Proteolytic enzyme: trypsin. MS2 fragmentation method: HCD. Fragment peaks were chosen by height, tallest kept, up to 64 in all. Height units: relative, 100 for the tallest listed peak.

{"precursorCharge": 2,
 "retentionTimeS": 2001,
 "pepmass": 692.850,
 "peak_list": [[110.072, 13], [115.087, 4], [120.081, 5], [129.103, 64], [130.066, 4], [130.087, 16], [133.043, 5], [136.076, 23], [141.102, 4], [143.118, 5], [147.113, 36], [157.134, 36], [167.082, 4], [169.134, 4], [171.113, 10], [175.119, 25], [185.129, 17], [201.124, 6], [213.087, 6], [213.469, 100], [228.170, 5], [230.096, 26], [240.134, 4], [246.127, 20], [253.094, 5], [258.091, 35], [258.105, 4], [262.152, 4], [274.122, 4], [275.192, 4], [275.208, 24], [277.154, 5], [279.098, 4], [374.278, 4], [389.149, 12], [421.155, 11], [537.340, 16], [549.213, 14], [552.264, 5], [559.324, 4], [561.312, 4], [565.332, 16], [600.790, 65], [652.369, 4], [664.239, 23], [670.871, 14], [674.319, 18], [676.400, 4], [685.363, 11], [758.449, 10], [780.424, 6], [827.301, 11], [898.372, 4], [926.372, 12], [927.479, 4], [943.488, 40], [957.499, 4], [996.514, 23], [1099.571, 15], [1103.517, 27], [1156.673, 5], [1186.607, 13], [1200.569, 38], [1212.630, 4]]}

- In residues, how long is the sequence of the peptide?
  11 amino acid residues.

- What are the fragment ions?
  147.113 y1+ +K | 275.208 y2+ +K | 374.278 y3+ +V | 537.340 y4+ +Y | 652.369 y5+ +D | 780.424 y6+ +Q | 943.488 y7+ +Y | 1103.517 y8+ +C(cam) | 552.264 y8++ | 1200.569 y9+ +P | 600.790 y9++ | 185.129 b2+ +IA | 129.103 y1-H2O+ | 130.087 y1-NH3+ | 157.134 a2+ | 421.155 PC(cam)Y internal | 549.213 PC(cam)YQ internal | 664.239 PC(cam)YQD internal | 827.301 PC(cam)YQDY internal | 133.043 imm. C(cam) | 136.076 imm. Y

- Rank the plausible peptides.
  IAPC(cam)YQDYVKK
Reliability: 99%